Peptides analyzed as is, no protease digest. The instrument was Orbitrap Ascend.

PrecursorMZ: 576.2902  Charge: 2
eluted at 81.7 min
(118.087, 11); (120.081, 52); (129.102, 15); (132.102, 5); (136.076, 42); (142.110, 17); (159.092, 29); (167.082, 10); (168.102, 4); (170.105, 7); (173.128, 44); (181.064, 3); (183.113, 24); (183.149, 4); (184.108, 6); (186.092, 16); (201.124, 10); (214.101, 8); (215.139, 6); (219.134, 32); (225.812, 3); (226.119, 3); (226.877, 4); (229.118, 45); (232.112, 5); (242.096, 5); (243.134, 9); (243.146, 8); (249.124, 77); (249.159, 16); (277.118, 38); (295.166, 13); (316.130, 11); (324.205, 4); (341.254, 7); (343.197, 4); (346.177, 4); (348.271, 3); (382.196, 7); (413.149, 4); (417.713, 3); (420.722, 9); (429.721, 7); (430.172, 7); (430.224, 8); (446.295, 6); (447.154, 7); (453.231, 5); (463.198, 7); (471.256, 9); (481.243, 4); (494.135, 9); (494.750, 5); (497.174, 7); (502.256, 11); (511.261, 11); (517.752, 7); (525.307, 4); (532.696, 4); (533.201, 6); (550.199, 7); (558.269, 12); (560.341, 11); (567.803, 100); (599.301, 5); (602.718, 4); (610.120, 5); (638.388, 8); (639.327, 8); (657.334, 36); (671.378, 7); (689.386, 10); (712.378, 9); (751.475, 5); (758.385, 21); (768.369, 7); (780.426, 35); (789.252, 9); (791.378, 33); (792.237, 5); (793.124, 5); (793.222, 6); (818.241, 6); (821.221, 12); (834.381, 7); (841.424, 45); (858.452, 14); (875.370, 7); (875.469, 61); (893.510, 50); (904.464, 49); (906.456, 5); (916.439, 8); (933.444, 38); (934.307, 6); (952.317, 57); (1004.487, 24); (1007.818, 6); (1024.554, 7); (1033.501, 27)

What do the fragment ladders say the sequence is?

The precursor ion (m/z 576.2902, charge 2+) has a neutral mass of 1150.566 Da.

y ladder, read from the C-terminal end, beginning with water plus a proton (19.018):
y1 118.087: +99.069 = V
y2 219.134: +101.047 = T
y4 446.295: +227.161 = a gap, perhaps K + V
y5 560.341: +114.046 = N
y6 689.386: +129.045 = E
y7 875.469: +186.083 = W
From the last y ion to the intact peptide (MH+): 276.10 = a gap, perhaps E + F

b ladder (N-terminus first), start = proton (1.007):
b2 277.118: +276.111 = a gap, perhaps E + F
b3 463.198: +186.080 = W
b? 834.381: +371.183 = an open gap
b? 933.444: +99.063 = V
Interval from the last b ion to the full peptide (MH+ less H2O): 200.12 = a gap, perhaps L/I + S, or T + V

From b 834.381, y 446.295 and the neutral mass: 128.10 = K

From these steps alone: <276.111>WENKVTV.

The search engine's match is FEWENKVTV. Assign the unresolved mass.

276.111 Da is FE, whose residues add up to 276.111.
Total: 1150.566 Da calculated, 1150.566 Da from the precursor.

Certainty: confident, 99%
Peaks accounted for: y1 118.09, y2 219.13, y4 446.30, y5 560.34, y6 689.39, y7 875.47, b2 277.12, b3 463.20, b6 834.38, b7 933.44, b8^2+ 517.75, y2-H2O 201.12, y4-NH3^2+ 215.14, y6-H2O 671.38, y7-NH3^2+ 429.72, a2 249.12, internal-WEN 430.17, internal-ENKV 471.26, internal-WENK 558.27, imm(F) 120.08, imm(W) 159.09
Probably co-isolated: QMISRIEYI (2+), giving y1 132.10, y2 295.17, y6 780.43, b7 858.45, y7 893.51, y8 1024.55